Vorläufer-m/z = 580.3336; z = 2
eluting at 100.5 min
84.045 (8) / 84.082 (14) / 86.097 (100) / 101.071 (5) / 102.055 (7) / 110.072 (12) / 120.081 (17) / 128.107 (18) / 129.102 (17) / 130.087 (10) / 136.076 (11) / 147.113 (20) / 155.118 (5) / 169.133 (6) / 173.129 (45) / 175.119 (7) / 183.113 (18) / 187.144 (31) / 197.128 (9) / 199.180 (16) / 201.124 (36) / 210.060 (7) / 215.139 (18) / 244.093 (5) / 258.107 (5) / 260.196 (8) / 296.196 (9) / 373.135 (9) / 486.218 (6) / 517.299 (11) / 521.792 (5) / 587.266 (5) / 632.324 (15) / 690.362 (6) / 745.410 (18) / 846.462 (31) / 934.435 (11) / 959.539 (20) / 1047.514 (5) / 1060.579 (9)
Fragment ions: Imm-E-H2O at 84.045, Imm-K-NH3 at 84.082, Imm-L/I at 86.097, Imm-Q at 101.071, Imm-E at 102.055, y1-H2O at 129.102, y1-NH3 at 130.087, y1 at 147.113, a2 at 173.129, b2-H2O at 183.113, internal TL-CO at 187.144, internal TL-H2O at 197.128, b2 at 201.124, internal TL at 215.139, internal DQ at 244.093, internal QE at 258.107, y2 at 260.196, b3-H2O at 296.196, internal DQE at 373.135, internal LDQE at 486.218, y4 at 517.299, y9-H2O^2 at 521.792, y5 at 632.324, y6 at 745.410, y7 at 846.462, y8 at 959.539, y9 at 1060.579
Candidate: VTLTLDQELK (0.99)
Molecular formula: C51H90N12O18; Monoisotopic mass: 1158.6496 Da; Precursor error: +2.6 ppm; Matched intensity: 80%; Species: Caenorhabditis elegans; Precursor neutral mass: 1158.653 Da; Order taken from the database: Q7-E8

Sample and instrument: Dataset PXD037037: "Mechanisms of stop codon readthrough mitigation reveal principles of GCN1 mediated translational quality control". The study's record names Caenorhabditis elegans and Homo sapiens. Digestion protease: trypsin. Fragmentation was carried out by HCD, with Q Exactive HF as the instrument.